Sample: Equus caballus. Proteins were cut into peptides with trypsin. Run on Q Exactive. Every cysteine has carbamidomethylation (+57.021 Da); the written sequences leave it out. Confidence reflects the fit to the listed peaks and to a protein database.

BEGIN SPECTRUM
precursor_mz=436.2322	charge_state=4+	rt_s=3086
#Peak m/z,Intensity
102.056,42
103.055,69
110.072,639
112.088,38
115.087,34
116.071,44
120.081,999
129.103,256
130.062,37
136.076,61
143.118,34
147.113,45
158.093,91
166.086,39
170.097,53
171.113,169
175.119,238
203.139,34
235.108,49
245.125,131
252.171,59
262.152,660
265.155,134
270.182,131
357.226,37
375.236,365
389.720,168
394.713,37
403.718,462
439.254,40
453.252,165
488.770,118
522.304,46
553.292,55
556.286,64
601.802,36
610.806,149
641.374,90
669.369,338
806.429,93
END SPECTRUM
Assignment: ERQAALHVAEDFISR - 0.99
Modifications: none | Formula: C75H120N24O24 | Monoisotopic mass: 1740.8907 Da | Mass error: +5.1 ppm | Bonds covered: 10 of 14 | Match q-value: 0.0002 | Organism: Equus caballus | Neutral mass: 1740.900 Da | Order taken from the database: E1-A5
Annotation: a1 = 102.056, immonium H = 110.072, immonium R-NH3 = 112.088, immonium F = 120.081, int. VA-CO = 143.118, y1-NH3 = 158.093, int. VA = 171.113, y1 = 175.119, y2-NH3 = 245.125, y2 = 262.152, y3-H2O = 357.226, y3 = 375.236, b7-H2O++ = 394.713, b7++ = 403.718, b8++ = 453.252, b9++ = 488.770, y4 = 522.304, b10++ = 553.292, b5 = 556.286, b11-H2O++ = 601.802, b11++ = 610.806, a6 = 641.374, b6 = 669.369, b7 = 806.429